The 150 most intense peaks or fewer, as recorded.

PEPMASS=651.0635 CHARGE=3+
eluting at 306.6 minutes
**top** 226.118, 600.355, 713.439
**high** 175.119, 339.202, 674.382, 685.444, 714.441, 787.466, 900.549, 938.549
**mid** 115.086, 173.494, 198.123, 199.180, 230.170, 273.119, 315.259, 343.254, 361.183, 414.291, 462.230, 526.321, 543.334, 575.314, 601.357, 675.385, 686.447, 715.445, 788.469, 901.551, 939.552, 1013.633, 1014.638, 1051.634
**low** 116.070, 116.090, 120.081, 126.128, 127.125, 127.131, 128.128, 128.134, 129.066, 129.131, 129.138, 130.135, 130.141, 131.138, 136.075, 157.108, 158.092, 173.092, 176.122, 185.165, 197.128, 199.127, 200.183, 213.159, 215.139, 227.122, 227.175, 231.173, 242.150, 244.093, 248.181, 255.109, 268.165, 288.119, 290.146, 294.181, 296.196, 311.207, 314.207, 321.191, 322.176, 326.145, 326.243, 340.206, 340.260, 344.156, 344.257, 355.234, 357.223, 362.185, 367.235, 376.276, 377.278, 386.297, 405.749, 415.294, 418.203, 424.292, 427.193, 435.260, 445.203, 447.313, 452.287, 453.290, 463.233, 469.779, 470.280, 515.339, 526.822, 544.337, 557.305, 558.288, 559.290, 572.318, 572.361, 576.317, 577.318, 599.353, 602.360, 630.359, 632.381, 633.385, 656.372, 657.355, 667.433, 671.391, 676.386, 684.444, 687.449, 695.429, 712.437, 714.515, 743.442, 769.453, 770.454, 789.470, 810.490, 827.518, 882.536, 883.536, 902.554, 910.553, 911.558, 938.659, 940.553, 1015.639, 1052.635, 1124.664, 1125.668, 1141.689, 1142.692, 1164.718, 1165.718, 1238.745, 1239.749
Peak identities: 126.128 = reporter ion, 127.125 = reporter ion, 127.131 = reporter ion, 128.128 = reporter ion, 128.134 = reporter ion, 129.131 = reporter ion, 129.138 = reporter ion, 130.135 = reporter ion, 130.141 = reporter ion, 131.138 = reporter ion, 157.108 = y1-H2O, 158.092 = y1-NH3, 173.092 = internal-TA, 175.119 = y1, 176.122 = y1 isotope, 185.165 = internal-IV-CO, 197.128 = internal-LT-H2O, 198.123 = internal-PQ-CO, 199.127 = internal-PQ-CO isotope, 199.180 = internal-LL-CO, 200.183 = internal-LL-CO isotope, 213.159 = internal-IV, 215.139 = internal-LT, 226.118 = internal-PQ, 227.122 = internal-PQ isotope, 227.175 = internal-LL, 230.170 = intact tag, 231.173 = intact tag isotope, 242.150 = internal-QL, 268.165 = internal-GIP, 273.119 = y2-NH3, 288.119 = internal-TAD, 290.146 = y2, 296.196 = internal-VLT-H2O, 314.207 = internal-VLT, 315.259 = a1, 326.243 = internal-LIV, 339.202 = internal-IPQ, 340.206 = internal-IPQ isotope, 340.260 = internal-LLI, 343.254 = b1, 344.156 = y3-NH3, 344.257 = b1 isotope, 355.234 = internal-QLL, 361.183 = y3, 362.185 = y3 isotope, 386.297 = a2, 414.291 = b2, 415.294 = b2 isotope, 445.203 = y4-NH3, 452.287 = internal-IPQL, 453.290 = internal-IPQL isotope, 462.230 = y4, 463.233 = y4 isotope, 515.339 = a3, 543.334 = b3, 544.337 = b3 isotope, 557.305 = y5-H2O, 558.288 = y5-NH3, 559.290 = y5-NH3 isotope, 572.361 = a4, 575.314 = y5, 576.317 = y5 isotope, 577.318 = y5 2nd isotope, 600.355 = b4, 601.357 = b4 isotope, 602.360 = b4 2nd isotope, 656.372 = y6-H2O, 657.355 = y6-NH3, 674.382 = y6, 675.385 = y6 isotope, 676.386 = y6 2nd isotope, 685.444 = a5, 686.447 = a5 isotope, 687.449 = a5 2nd isotope, 695.429 = b5-H2O, 713.439 = b5, 714.441 = b5 isotope, 715.445 = b5 2nd isotope, 769.453 = y14(2+), 787.466 = y7, 788.469 = y7 isotope, 789.470 = y7 2nd isotope, 810.490 = b6, 882.536 = y8-H2O, 883.536 = y8-H2O isotope, 900.549 = y8, 901.551 = y8 isotope, 902.554 = y8 2nd isotope, 910.553 = a7, 911.558 = a7 isotope, 938.549 = b7, 939.552 = b7 isotope, 940.553 = b7 2nd isotope, 1013.633 = y9, 1014.638 = y9 isotope, 1015.639 = y9 2nd isotope, 1051.634 = b8, 1052.635 = b8 isotope, 1124.664 = y10-NH3, 1125.668 = y10-NH3 isotope, 1141.689 = y10, 1142.692 = y10 isotope, 1164.718 = b9, 1165.718 = b9 isotope, 1238.745 = y11, 1239.749 = y11 isotope
Top hit: (+229.16)-IAEGIPQLLIVLTADR
ID confidence: near certain, 99%
Intensity explained: 90% | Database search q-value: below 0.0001 | Neutral mass: 1950.169 Da

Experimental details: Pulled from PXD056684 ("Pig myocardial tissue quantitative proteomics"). The specimen is from Sus scrofa domesticus. Experimental condition: strain: Large White; material: myocardial tissue. Enzyme used for proteolysis: trypsin. Peptides were fragmented with HCD and the spectra were recorded on Orbitrap Fusion.